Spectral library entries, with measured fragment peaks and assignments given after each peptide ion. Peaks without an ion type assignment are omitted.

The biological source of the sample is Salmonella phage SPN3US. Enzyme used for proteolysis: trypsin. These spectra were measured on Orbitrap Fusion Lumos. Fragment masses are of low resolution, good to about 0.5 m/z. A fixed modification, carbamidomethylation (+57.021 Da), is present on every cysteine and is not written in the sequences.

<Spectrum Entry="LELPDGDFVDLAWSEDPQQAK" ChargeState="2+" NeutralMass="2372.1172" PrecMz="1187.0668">
<mass>120.0 201.1 215.1 218.2 243.2 328.3 346.2 356.2 425.3 474.4 540.3 553.4 571.3 572.2 597.3 669.4 686.4 740.3 815.5 887.4 902.4 903.4 1088.5 1101.4 1159.5 1272.7</mass>
<abundance>5.91 4.66 14.03 5.62 39.55 12.50 11.02 6.59 7.89 5.54 4.39 6.01 100.00 9.80 5.53 4.54 12.83 6.02 7.01 5.53 31.86 8.00 25.27 4.99 17.40 6.02</abundance>
<ann>"immonium F" "y2-NH3" "a2" "y2" "b2" "a3" "y3" "b3" "a4" "y4" "a5" "y5-H2O" "y5" "y5 M+1" "a6" "y6-NH3" "y6" "b7" "y7" "b8" "y8" "y8 M+1" "y9" "b10" "y10" "y11"</ann>
</Spectrum>
Certainty: secure

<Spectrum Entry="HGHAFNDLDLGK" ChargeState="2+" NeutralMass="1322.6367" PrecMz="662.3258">
<mass>120.2 129.2 147.1 167.0 195.1 204.1 304.2 314.2 317.3 375.3 385.2 390.2 403.3 414.2 432.3 504.3 527.3 532.3 545.3 550.4 565.3 653.5 774.4 779.4 892.4 921.5 992.5 1007.4 1120.5 1129.6 1186.6</mass>
<abundance>10.28 69.38 65.14 16.22 100.00 93.21 18.36 73.49 87.45 13.50 10.39 33.30 39.87 18.87 32.28 60.11 9.36 11.71 22.92 19.26 34.84 52.44 11.30 30.59 12.33 26.17 38.84 56.20 12.73 18.19 14.10</abundance>
<ann>"immonium F" "y1-H2O" "y1" "a2" "b2" "y2" "a3" "b3-H2O" "y3" "a4" "b4-H2O" "b7^2+" "b4" "y4-H2O" "y4" "b9^2+" "y5-H2O" "b5-H2O" "y5" "b5" "y10^2+" "p-H2O^2+" "y7" "b7" "b8" "y8" "y9" "b9" "b10" "y10" "y11"</ann>
</Spectrum>
Certainty: secure

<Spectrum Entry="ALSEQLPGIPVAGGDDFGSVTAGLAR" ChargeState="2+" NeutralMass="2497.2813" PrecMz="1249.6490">
<mass>175.2 185.3 228.2 244.2 272.3 341.2 359.4 398.4 401.2 416.3 417.2 511.4 529.3 571.5 642.5 670.4 768.6 774.5 778.6 795.3 796.4 831.6 909.5 978.5 1093.5 1322.6 1589.7</mass>
<abundance>46.09 33.33 23.11 36.96 52.49 32.28 21.52 31.88 25.54 71.88 21.56 63.72 69.63 26.12 85.45 24.71 29.76 24.72 21.69 37.60 100.00 29.54 54.39 46.34 31.13 30.18 53.47</abundance>
<ann>"y1" "b2" "y2-H2O" "a3" "b3" "y3-H2O" "y3" "y4-H2O" "b4" "y4" "y4 M+1" "b5-H2O" "b5" "y6-NH3" "b6" "y7-NH3" "a8" "y8" "b8-H2O" "y17^2+" "b8" "y9" "b9" "y10" "y11" "y14" "y17"</ann>
</Spectrum>
Certainty: secure

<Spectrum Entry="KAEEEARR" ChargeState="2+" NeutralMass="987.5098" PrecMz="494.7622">
<mass>157.2 175.2 182.2 183.2 200.3 329.2 330.8 395.2 402.4 430.7 458.3 459.3 486.1 514.4 531.4 532.3 587.4 660.4 772.4 789.3 814.4 860.5</mass>
<abundance>7.20 44.63 2.64 3.07 6.66 6.01 15.87 16.59 8.94 17.44 6.64 2.60 100.00 4.21 8.92 1.79 4.54 11.83 13.18 8.89 26.68 13.57</abundance>
<ann>"y1-H2O" "y1" "b2-H2O" "b2-NH3" "b2" "b3" "y5^2+" "y6^2+" "y3" "y7^2+" "b4" "b4 M+1" "p-H2O^2+" "y4-NH3" "y4" "y4 M+1" "b5" "y5" "y6-NH3" "y6" "b7" "y7"</ann>
</Spectrum>
Certainty: secure

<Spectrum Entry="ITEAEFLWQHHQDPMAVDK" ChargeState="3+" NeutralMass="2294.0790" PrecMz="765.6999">
<mass>110.2 120.2 129.2 147.2 159.1 187.3 197.2 215.3 244.2 262.3 326.3 344.3 361.3 415.3 432.3 589.6 653.5 660.4 691.4 746.7 775.4 803.3 876.8 903.6 1040.6 1091.8</mass>
<abundance>15.86 20.21 29.74 28.66 13.23 96.83 65.53 52.98 14.39 47.61 39.28 16.74 30.81 14.97 32.03 21.97 11.54 100.00 11.87 42.60 12.48 35.69 39.70 18.42 15.80 11.21</abundance>
<ann>"immonium H" "immonium F" "y1-H2O" "y1" "immonium W" "a2" "b2-H2O" "b2" "y2-H2O" "y2" "b3-H2O" "b3" "y3" "b4" "y4" "y10^2+" "y11^2+" "y6" "b6" "y12^2+" "y7" "y13^2+" "y14^2+" "y8" "y9" "y18^2+"</ann>
</Spectrum>
Certainty: secure

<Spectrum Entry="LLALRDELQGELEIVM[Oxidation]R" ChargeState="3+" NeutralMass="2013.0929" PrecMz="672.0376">
<mass>175.2 199.2 227.2 421.3 534.2 555.3 573.3 620.1 663.3 664.3 776.4 811.5 894.9 924.5 962.5</mass>
<abundance>39.34 100.00 79.29 48.87 53.12 32.99 46.71 24.12 63.72 35.51 27.32 33.57 50.06 41.50 33.24</abundance>
<ann>"y1" "a2" "b2" "y3" "y4" "b10^2+" "y14^3+" "b11^2+" "y5" "y5 M+1" "y6" "b7" "y15^2+" "b8" "y8"</ann>
</Spectrum>
Certainty: secure